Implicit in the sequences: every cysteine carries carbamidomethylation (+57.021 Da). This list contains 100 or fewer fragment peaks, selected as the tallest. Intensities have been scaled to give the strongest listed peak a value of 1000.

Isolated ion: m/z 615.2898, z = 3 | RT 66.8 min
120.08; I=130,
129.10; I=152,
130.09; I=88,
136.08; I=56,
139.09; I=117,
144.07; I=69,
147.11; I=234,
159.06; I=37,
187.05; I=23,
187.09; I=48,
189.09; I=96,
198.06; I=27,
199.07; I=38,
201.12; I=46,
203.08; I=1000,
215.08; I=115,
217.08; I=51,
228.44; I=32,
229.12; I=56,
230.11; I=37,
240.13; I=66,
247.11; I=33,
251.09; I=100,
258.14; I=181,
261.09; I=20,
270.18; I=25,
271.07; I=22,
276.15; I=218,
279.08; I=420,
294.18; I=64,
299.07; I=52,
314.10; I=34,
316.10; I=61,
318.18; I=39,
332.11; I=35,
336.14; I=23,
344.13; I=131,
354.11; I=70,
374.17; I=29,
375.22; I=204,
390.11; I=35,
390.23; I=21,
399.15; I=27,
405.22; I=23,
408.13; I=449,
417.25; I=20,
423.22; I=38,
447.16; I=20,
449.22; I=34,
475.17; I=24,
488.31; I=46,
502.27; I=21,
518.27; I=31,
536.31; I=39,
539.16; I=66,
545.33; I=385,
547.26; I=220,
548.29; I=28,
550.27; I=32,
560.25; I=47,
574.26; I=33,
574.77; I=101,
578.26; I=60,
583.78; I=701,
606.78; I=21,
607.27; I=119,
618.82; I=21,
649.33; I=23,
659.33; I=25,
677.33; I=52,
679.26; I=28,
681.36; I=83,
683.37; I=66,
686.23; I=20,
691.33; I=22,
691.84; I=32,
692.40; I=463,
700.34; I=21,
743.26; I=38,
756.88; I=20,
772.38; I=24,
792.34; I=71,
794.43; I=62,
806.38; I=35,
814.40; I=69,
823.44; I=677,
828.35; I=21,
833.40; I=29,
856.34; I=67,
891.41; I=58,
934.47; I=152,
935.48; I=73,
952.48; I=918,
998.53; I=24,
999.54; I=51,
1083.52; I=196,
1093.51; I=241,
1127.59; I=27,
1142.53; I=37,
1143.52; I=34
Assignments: 147.11 is y1; 294.18 is y2; 423.22 is y3; 536.31 is y4; 683.37 is y5; 1142.53 is y9; 700.34 is y11++; 756.88 is y12++; 814.40 is y13++; 217.08 is b2; 332.11 is b3; 129.10 is y1-H2O; 130.09 is y1-NH3; 405.22 is y3-H2O; 691.33 is y11-H2O++; 691.84 is y11-NH3++; 199.07 is b2-H2O; 314.10 is b3-H2O; 189.09 is a2; 120.08 is Imm-F
Suggested sequence: DTDIEKDESQFLEFK
Conf.: 90%
Modifications: none; Chemical formula: C81H122N18O31; Calculated mass: 1842.8523 Da; Share of listed intensity explained: 12%; Cleavages seen: 9 of 14; Measured neutral mass: 1842.848 Da; Residues whose order the peaks leave open: D1-T2, E5-K6, D7-Q10
Further peaks fit a co-eluting peptide: M[Oxidation]MEMFGLVEK/2 at m/z 615.78, with 276.15 is y2; 279.08 is b2; 375.22 is y3; 408.13 is b3; 488.31 is y4; 539.16 is b4; 545.33 is y5; 686.23 is b5; 692.40 is y6; 743.26 is b6; 823.44 is y7; 856.34 is b7; 952.48 is y8; 1083.52 is y9

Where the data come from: The sample under study is from Rattus norvegicus. For digestion, trypsin was used. Instrument = Orbitrap Fusion; fragmentation = HCD.